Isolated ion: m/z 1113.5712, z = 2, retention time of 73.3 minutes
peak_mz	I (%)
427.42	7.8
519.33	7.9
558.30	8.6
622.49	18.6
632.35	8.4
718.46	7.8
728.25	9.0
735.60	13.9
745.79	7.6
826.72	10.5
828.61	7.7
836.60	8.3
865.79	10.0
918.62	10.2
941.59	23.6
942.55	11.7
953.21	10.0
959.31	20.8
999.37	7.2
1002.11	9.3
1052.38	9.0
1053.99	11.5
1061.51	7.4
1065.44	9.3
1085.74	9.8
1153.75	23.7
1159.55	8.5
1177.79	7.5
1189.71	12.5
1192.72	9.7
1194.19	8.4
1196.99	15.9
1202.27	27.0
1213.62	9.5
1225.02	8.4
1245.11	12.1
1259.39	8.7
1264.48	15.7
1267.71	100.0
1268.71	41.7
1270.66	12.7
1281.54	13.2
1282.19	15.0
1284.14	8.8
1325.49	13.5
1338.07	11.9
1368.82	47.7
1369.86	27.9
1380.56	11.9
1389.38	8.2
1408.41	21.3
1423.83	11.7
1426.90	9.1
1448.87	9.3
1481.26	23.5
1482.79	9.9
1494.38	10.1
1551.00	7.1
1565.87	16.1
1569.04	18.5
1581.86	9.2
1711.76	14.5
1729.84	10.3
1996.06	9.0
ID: VILDGC(cam)SLTPDVLYALGYEK
Chance of being right: 0.90
Modifications: carbamidomethylation on C6
Formula: C101H160N22O32S
Error: -0.5 ppm
Matched intensity: 37%
Neutral mass: 2225.128 Da
Explained peaks:
| m/z | ion |
|---|---|
| 941.59 | b9-H2O |
| 942.55 | b9-H2O isotope |
| 959.31 | b9 |
| 1153.75 | b11-H2O or y10-NH3 |
| 1267.71 | y11 |
| 1268.71 | y11 isotope |
| 1270.66 | b12 |
| 1368.82 | y12 |
| 1369.86 | y12 isotope |
| 1551.00 | y14-H2O |
| 1569.04 | y14 |
| 1996.06 | y18-H2O |

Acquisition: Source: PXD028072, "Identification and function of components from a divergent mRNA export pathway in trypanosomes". Taxonomy: Trypanosoma cruzi Dm28c. Experimental condition: strain: Dm28c; genotype: wild type. Cleaved with trypsin. Measurements were performed with LTQ Orbitrap XL ETD as the instrument. Fragments were measured at unit resolution, so match them within 0.5 m/z.